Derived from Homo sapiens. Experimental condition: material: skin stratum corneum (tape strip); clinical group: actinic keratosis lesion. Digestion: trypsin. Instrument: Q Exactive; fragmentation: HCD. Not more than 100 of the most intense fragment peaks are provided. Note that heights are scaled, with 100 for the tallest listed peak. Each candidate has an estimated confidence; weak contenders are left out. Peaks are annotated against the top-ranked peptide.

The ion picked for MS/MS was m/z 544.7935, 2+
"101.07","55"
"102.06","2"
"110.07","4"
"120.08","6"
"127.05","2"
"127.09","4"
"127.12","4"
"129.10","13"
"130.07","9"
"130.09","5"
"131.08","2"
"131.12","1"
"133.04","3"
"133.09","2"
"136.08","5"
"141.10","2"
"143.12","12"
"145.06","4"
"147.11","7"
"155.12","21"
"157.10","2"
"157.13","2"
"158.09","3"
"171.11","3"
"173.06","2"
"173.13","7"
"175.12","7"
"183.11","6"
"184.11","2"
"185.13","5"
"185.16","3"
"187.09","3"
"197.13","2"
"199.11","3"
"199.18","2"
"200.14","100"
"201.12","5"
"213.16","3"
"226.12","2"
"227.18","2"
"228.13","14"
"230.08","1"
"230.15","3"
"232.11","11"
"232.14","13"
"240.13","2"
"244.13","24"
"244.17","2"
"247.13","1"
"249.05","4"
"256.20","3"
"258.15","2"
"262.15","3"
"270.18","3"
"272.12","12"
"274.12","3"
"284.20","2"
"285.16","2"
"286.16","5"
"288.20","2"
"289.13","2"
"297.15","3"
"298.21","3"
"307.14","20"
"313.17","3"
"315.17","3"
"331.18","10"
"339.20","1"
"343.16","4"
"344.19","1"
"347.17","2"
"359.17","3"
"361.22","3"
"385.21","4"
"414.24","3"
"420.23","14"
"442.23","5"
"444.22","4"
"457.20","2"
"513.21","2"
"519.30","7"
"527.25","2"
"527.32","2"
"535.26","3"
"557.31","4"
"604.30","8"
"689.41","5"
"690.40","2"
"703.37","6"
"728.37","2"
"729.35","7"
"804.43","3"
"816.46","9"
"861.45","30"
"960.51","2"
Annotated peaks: 101.07 [a1]; 129.10 [y1-18]; 130.09 [y1-17]; 133.04 [immonium C(cam)]; 143.12 [internal GI-28]; 145.06 [internal GD-28]; 147.11 [y1]; 157.10 [internal VG]; 171.11 [internal GI]; 173.06 [internal GD]; 185.16 [internal IV-28]; 200.14 [a2]; 213.16 [internal IV]; 228.13 [b2]; 230.08 [internal GDG]; 270.18 [internal GIV]; 272.12 [internal VGD]; 274.12 [internal LC[Carbamidomethyl]]; 285.16 [b3]; 289.13 [y2-18]; 307.14 [y2]; 343.16 [internal GDGI]; 385.21 [internal DGIV]; 420.23 [y3]; 457.20 [b5]; 519.30 [y4]; 689.41 [y6]; 804.43 [y7]; 861.45 [y8]; 960.51 [y9]
Best match: [Carbamidomethyl]-AVGDGIVLC[Carbamidomethyl]K
P(correct): 85%
Close rivals: another sequence or form - 15%
Elemental formula: C46H81N13O15S; Intensity explained: 55%; Precursor neutral mass: 1087.572 Da; Residues whose order the peaks leave open: none